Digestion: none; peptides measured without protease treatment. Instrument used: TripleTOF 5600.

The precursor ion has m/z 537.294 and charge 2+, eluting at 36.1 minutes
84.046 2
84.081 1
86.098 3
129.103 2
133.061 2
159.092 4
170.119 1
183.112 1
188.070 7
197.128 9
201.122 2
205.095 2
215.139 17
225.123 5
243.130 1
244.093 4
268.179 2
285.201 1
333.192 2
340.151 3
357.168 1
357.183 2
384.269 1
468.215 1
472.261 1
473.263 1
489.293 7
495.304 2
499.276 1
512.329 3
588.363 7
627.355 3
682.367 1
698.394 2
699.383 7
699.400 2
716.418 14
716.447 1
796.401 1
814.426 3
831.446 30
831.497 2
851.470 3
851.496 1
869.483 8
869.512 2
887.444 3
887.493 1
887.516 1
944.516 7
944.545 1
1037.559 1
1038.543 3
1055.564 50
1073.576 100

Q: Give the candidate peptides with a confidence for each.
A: ELDQVRKW
Match confidence: 99%

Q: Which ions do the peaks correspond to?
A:
mz,ion
84.081,immonium K-17
86.098,immonium L/I
159.092,immonium W
205.095,y1
215.139,a2
225.123,b2-18
243.130,b2
333.192,y2
340.151,b3-18
384.269,int VRK
468.215,b4-18
472.261,y3-17
489.293,y3
512.329,int QVRK
588.363,y4
699.400,y5-17
716.418,y5
814.426,y6-17
831.446,y6
851.470,b7-18
869.483,b7
1073.576,p

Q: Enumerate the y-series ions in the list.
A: y1, y2, y3, y4, y5 and y6.

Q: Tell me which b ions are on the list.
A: b2 and b7.

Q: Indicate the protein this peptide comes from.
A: Eukaryotic translation initiation factor 3 subunit M (EIF3M, Q7L2H7), residues 143 to 150.

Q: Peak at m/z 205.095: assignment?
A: Peak m/z 205.095 -> y1: the last residue (W), charge 1+.